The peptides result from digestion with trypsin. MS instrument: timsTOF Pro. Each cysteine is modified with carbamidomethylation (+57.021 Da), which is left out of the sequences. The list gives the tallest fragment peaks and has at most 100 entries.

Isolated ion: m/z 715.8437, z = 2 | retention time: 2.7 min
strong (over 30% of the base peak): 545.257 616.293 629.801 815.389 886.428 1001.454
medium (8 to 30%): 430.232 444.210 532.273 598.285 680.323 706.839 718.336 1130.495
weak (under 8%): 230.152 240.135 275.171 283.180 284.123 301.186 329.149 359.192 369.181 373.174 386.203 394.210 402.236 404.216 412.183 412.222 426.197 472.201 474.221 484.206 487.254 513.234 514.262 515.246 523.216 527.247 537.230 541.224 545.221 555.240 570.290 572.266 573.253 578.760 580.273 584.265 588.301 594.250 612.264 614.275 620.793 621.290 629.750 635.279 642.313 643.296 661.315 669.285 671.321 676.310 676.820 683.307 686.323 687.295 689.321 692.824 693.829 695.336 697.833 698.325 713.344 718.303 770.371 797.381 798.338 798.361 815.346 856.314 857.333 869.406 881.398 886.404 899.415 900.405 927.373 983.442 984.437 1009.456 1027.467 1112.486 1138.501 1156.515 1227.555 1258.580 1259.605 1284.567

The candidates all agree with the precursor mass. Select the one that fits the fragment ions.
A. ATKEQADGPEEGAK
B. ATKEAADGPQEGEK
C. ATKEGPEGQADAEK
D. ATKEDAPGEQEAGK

The answer is D. Matched b and y ions per candidate: 13 for A, 8 for B, 13 for C and 25 for D.

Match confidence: 99%
Identified fragments:
- int TK, 230.152
- y3, 275.171
- b3-H2O, 283.180
- int DAP, 284.123
- b3, 301.186
- int TKE, 359.192
- int KED, 373.174
- y4-H2O, 386.203
- a4, 402.236
- y4, 404.216
- int PGEQ, 412.183
- b4-H2O, 412.222
- b4, 430.232
- int KEDA, 444.210
- int TKED, 474.221
- y5-H2O, 514.262
- y5-NH3, 515.246
- b5-H2O, 527.247
- y5, 532.273
- int PGEQE, 541.224
- b5, 545.257
- b11++, 578.760
- a6, 588.301
- b6-H2O, 598.285
- int PGEQEA, 612.264
- b12++, 614.275
- b6, 616.293
- y12-H2O++, 620.793
- y12-NH3++, 621.290
- y12++, 629.801
- y6-H2O, 643.296
- y6, 661.315
- y13-H2O++, 671.321
- y13++, 680.323
- b7-H2O, 695.336
- prec-H2O++, 706.839
- b7, 713.344
- y7, 718.336
- b8, 770.371
- y8-H2O, 797.381
- y8-NH3, 798.361
- y8, 815.389
- y9-NH3, 869.406
- b9-H2O, 881.398
- y9, 886.428
- b9, 899.415
- y10-H2O, 983.442
- y10-NH3, 984.437
- y10, 1001.454
- b10-H2O, 1009.456
- b10, 1027.467
- y11-H2O, 1112.486
- y11, 1130.495
- b11-H2O, 1138.501
- b11, 1156.515
- b12, 1227.555
- y12, 1258.580
- b13, 1284.567